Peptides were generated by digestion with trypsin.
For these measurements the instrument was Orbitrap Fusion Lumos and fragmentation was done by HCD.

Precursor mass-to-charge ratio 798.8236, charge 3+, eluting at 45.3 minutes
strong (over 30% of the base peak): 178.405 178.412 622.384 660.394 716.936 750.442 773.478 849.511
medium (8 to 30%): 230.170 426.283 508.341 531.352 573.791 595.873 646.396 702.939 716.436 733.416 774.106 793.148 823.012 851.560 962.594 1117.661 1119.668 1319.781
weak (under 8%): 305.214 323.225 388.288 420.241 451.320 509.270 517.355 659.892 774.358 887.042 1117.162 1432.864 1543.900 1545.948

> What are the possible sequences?
1) [TMTpro]-NK[TMTpro]PIEEIIVQNGK[TMTpro]: 99%

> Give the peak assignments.
305.21: cleaved tag; 426.28: b2++; 451.32: y1; 508.34: y2; 531.35: b4++; 595.87: b5++; 622.38: y3; 660.39: b6++; 716.94: b7++; 733.42: y4-NH3; 750.44: y4; 773.48: b8++; 793.15: prec-NH3+++; 823.01: b9++; 849.51: y5; 851.56: b2; 887.04: b10++; 962.59: y6; 1319.78: b6; 1432.86: b7; 1543.90: y11; 1545.95: b8

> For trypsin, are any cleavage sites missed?
There are none.